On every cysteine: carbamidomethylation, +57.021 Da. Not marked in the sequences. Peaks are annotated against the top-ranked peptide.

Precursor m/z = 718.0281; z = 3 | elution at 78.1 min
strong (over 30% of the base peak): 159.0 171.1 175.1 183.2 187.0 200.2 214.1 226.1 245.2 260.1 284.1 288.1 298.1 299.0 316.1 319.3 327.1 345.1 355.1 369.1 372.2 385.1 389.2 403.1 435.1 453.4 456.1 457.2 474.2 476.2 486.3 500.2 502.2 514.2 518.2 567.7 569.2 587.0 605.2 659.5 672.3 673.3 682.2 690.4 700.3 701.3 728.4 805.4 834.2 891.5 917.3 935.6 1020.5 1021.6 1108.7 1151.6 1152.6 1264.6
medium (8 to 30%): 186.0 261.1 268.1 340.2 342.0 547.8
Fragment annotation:
372.2 y3
728.4 y6
891.5 y7
1020.5 y8
1151.6 y9
1264.6 y10
805.4 y13++
171.1 b2
284.1 b3
672.3 b6
486.3 y4 or b4
834.2 y14++ or b14++
1021.6 y8 iso1
1152.6 y9 iso1
Hits: {"GIIW[Oxidation]GEDTLMEYLENPKK": "90%"}
PTMs: oxidation on W4 | Formula: C97H150N22O31S | Monoisotopic mass: 2151.0558 Da | Error: +3.1 ppm | Share of listed intensity explained: 24% | Cleavages seen: 10 of 17 | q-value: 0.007 | Observed mass: 2151.062 Da | Order taken from the database: G1-I2, W4-G5, D7-T8, L13-N15, P16-K18

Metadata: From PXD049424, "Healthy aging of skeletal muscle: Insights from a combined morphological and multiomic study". Biological source: Homo sapiens. The protease here was trypsin. Acquisition details: instrument Orbitrap Fusion Lumos, fragmentation HCD. Low-resolution MS/MS; allow 0.5 m/z on fragment masses.